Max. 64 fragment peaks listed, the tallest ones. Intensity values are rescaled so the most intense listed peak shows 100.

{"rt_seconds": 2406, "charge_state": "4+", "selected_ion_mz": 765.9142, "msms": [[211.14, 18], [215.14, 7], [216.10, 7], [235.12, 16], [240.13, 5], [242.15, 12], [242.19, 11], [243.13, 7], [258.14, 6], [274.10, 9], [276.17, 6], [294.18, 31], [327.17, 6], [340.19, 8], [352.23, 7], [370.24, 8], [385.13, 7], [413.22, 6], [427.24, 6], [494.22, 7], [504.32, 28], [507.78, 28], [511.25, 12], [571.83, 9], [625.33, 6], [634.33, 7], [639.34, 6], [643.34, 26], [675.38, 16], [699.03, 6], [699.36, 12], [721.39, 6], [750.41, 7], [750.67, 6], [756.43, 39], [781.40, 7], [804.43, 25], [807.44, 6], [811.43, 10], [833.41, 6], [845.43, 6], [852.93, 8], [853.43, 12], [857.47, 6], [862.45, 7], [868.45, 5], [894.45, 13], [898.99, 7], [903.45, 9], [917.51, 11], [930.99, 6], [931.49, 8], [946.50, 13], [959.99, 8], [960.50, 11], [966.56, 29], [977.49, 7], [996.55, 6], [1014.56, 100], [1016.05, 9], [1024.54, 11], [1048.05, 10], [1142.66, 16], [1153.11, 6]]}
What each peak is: 294.18 is y2, 504.32 is y4, 675.38 is y6, 804.43 is y7, 917.51 is y8, 1014.56 is y9, 507.78 is y9^2+, 1142.66 is y10, 571.83 is y10^2+, 857.47 is y15^2+, 930.99 is y16^2+, 1048.05 is y18^2+, 699.03 is y18^3+, 1153.11 is y20^2+, 242.19 is b2, 370.24 is b3, 643.34 is b6, 756.43 is b7, 427.24 is b8^2+, 966.56 is b9, 852.93 is b15^2+, 903.45 is b16^2+, 959.99 is b17^2+, 276.17 is y2-18, 996.55 is y9-18, 898.99 is y16-64^2+, 1016.05 is y18-64^2+, 352.23 is b3-18, 625.33 is b6-18, 894.45 is b16-18^2+, 211.14 is int. LP, 215.14 is int. TI, 216.10 is int. NT, 235.12 is int. PH, 242.15 is int. LQ, 243.13 is int. IE, 274.10 is int. TGD, 340.19 is int. PIE, 511.25 is int. PIEGN, 699.36 is y18^3+ 13C, 853.43 is b15^2+ 13C, 931.49 is y16^2+ 13C, 960.50 is b17^2+ 13C
First choice: KLQTGDLPLPHM[Oxidation]GWNTIKPIEGNPLFK
Match confidence: 99%
Modifications: oxidation on M12 | Chemical formula: C141H222N36O38S | Monoisotopic mass: 3059.6266 Da | Precursor error: +0.3 ppm | Matched intensity: 81% | Cleavages seen: 17 of 26 | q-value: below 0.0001 | From protein: Imidazole glycerol phosphate synthase subunit HisH (hisH, B6EJ91) | Stretches of unproven order: K1-L2, T4-D6, P10-H11, G13-N15, G22-N23, P24-L25, F26-K27

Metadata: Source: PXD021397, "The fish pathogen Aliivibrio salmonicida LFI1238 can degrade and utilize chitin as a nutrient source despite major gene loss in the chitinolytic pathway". Species sampled: Aliivibrio salmonicida LFI1238. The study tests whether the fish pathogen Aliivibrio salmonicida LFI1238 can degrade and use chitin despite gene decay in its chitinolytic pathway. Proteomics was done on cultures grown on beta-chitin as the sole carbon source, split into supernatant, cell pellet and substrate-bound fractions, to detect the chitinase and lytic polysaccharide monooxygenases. Recorded for this sample: strain: LFI1238; medium: minimal medium with 1% beta-chitin as sole carbon source; time: mid-exponential phase. Peptides were generated by digestion with trypsin. Instrument = Q Exactive; fragmentation = HCD.